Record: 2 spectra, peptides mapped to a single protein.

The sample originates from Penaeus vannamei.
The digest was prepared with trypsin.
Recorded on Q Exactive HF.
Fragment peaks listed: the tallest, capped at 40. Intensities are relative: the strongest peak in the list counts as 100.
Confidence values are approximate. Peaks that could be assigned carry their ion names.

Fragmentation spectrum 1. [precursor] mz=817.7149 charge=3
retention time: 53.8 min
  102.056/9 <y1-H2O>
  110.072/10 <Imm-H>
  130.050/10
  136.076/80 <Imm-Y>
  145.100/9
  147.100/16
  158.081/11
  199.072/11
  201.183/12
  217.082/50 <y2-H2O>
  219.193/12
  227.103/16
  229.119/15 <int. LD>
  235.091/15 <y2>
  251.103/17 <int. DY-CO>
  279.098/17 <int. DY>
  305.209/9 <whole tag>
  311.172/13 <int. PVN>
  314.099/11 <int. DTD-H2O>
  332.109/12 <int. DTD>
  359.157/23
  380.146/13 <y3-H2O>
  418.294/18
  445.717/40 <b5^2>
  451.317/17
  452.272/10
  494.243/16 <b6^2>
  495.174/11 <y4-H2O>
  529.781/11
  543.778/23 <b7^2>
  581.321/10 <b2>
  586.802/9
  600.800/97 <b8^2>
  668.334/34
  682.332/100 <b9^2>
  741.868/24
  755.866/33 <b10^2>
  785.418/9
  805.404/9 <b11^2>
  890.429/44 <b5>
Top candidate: (itraq8)-FEGHDPVNYFVLDTDYDT (99%)

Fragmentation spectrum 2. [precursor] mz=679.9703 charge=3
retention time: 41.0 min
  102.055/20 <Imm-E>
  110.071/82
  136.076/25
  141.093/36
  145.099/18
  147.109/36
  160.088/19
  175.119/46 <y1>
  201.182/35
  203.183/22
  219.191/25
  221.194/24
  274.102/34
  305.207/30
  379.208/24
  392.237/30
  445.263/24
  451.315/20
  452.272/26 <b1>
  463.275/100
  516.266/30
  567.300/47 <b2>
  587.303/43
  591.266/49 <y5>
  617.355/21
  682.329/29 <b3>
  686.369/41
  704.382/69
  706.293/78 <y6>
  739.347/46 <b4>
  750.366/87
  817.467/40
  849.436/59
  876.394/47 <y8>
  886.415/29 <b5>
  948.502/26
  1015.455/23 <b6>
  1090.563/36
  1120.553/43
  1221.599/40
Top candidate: (itraq8)-FDN(deam)GFEM(ox)GLDC(cam)ANAR (99%)

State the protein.
Lipocalin/cytosolic fatty-acid binding domain-containing protein (C7M84_008704, A0A3R7QN91).

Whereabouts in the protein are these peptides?
FDNGFEMGLDCANAR (55-69), FEGHDPVNYFVLDTDYDT (110-127).

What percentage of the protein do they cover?
A total of 33 of 189 residues (17%).